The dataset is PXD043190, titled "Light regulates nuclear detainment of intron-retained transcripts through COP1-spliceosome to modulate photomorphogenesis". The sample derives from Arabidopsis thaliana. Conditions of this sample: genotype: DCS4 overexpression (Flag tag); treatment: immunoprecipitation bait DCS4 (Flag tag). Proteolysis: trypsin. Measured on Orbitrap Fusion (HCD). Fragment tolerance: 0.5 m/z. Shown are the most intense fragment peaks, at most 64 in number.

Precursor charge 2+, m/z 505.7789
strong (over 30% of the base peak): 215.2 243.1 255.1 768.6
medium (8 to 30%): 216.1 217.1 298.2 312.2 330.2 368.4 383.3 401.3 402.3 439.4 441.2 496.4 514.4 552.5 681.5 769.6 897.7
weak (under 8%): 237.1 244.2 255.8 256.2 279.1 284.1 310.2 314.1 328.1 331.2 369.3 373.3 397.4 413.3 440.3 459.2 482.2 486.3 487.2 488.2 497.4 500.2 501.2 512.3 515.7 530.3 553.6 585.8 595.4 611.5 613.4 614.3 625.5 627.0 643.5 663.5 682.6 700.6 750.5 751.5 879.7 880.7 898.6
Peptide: LESELAIVH (prob. 99%)
Monoisotopic mass: 1009.5444 Da; Precursor mass error: -1.2 ppm; Intensity explained: 65%; Cleavages seen: 7 of 8; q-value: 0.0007; Observed mass: 1009.543 Da; Order not shown by the fragments: V8-H9
Peak assignments: 215.2 -> a2 | 243.1 -> b2 | 255.1 -> y2 | 312.2 -> b3-H2O | 330.2 -> b3 | 368.4 -> y3 | 369.3 -> y3 isotope | 439.4 -> y4 | 440.3 -> y4 isotope | 441.2 -> b4-H2O | 459.2 -> b4 | 552.5 -> y5 | 553.6 -> y5 isotope | 625.5 -> b6-H2O | 643.5 -> b6 | 663.5 -> y6-H2O | 681.5 -> y6 | 682.6 -> y6 isotope | 750.5 -> y7-H2O | 768.6 -> y7 | 769.6 -> y7 isotope | 897.7 -> y8 | 898.6 -> y8 isotope